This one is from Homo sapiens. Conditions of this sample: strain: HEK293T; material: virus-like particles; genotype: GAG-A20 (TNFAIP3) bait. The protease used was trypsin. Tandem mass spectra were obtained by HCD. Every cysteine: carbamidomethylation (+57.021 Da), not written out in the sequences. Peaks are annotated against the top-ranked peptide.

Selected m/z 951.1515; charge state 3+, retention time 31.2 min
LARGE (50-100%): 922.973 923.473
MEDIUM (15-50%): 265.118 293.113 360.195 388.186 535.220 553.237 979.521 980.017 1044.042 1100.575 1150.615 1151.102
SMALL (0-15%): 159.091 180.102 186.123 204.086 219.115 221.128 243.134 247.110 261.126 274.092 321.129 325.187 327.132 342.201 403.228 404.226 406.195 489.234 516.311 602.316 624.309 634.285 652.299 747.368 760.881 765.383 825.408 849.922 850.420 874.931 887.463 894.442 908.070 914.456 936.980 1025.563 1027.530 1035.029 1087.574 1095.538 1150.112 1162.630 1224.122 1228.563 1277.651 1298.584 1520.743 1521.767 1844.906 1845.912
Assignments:
159.091 → immonium W
219.115 → internal M[+15.9949]V-CO
243.134 → internal IE
247.110 → internal M[+15.9949]V
261.126 → internal LM[+15.9949]
265.118 → a2
293.113 → b2
325.187 → internal PVQ
342.201 → internal VIE
360.195 → internal LM[+15.9949]V
388.186 → b3-H2O
403.228 → y4
406.195 → b3
489.234 → b4-CH4SO
516.311 → y5
535.220 → b4-H2O
553.237 → b4
624.309 → a5
634.285 → b5-H2O
652.299 → b5
747.368 → b6-H2O
760.881 → y14²⁺
765.383 → b6
914.456 → y17-NH3²⁺
922.973 → y17²⁺
923.473 → y17²⁺ M+1
979.521 → y18²⁺
980.017 → y18²⁺ M+1
1025.563 → y10
1035.029 → y19-H2O²⁺
1044.042 → y19²⁺
1100.575 → y20²⁺
1150.112 → y21²⁺
1150.615 → y21²⁺ M+1
1162.630 → y11
1277.651 → y12
1520.743 → y14
1844.906 → y17
1845.912 → y17 M+1
Plausible peptides: {"EYLM[+15.9949]VIEIPVQGWDHGTTHLINAAK": "firm, 99%"}
Modified residues: oxidation on M4
Molecular formula: C129H199N33O38S
Theoretical neutral mass: 2850.4375 Da
Organism: Homo sapiens